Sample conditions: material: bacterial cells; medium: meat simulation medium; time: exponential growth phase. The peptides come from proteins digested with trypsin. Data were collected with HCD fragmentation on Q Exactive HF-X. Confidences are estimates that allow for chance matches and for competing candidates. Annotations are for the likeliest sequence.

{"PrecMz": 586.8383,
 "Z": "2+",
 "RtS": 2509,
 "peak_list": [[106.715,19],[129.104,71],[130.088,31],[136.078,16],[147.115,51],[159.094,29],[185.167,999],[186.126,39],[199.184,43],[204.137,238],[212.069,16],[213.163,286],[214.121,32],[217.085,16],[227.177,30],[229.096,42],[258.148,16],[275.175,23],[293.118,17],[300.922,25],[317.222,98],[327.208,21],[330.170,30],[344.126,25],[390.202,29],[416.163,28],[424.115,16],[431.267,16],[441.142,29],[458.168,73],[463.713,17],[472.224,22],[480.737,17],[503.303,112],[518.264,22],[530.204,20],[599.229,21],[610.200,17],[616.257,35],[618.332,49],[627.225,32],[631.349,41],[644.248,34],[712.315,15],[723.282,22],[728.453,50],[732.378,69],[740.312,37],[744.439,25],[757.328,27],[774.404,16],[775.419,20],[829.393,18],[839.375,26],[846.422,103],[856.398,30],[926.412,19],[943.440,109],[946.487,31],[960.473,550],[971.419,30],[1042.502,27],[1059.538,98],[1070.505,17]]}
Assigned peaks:
147.115 y1 +K
275.175 y2 +Q
390.202 y3 +D
518.264 y4 +Q
631.349 y5 +L
744.439 y6 +I
213.163 b2 +VI
129.104 y1-H2O
130.088 y1-NH3
258.148 y2-NH3
185.167 a2
330.170 ISE internal
Proposed peptides:
* VISEILQDQK [99%]
Elemental formula: C51H89N13O18; Calculated mass: 1171.6449 Da; Precursor error: +14.6 ppm; Explained intensity: 39%; Backbone bonds with an ion: 7 of 9; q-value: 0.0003; Order taken from the database: V1-I2, S3-E4
Probably co-isolated: IVNNNDWLGK, 2+, precursor 586.81. Ions: y2 204.137, y3 317.222, b3 327.208, y4 503.303, y5 618.332, y6 732.378, y7 846.422, y8 960.473, y9 1059.538